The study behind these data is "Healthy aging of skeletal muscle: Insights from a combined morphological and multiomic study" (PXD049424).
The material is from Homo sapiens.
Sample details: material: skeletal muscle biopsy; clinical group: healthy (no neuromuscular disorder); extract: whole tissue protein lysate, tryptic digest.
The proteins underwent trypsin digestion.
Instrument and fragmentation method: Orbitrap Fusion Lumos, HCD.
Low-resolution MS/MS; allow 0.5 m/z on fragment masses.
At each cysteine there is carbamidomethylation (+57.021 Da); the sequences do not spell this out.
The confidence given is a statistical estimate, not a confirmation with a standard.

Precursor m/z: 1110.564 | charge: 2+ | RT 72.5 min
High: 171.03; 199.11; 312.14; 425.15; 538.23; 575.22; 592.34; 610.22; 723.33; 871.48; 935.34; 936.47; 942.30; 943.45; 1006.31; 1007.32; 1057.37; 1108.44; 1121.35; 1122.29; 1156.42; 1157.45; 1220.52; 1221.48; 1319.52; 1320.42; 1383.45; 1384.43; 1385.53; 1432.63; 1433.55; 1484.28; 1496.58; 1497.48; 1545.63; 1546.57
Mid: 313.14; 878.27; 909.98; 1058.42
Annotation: 171.03 (b2+), 610.22 (b6+), 723.33 (b7+), 878.27 (y7+), 935.34 (y8+), 1006.31 (y9+), 1007.32 (y9+ iso1), 1121.35 (y10+), 1122.29 (y10+ iso1), 1220.52 (y11+), 1383.45 (y12+), 1496.58 (y13+)
Peptide matches:
1. IGQPTLLLYVDAGPETM(ox)TQR isolated at M+1 (confidence 0.50)
2. IGQPTLLLYVDAGPETM(ox)TQ(deam)R (confidence 0.10)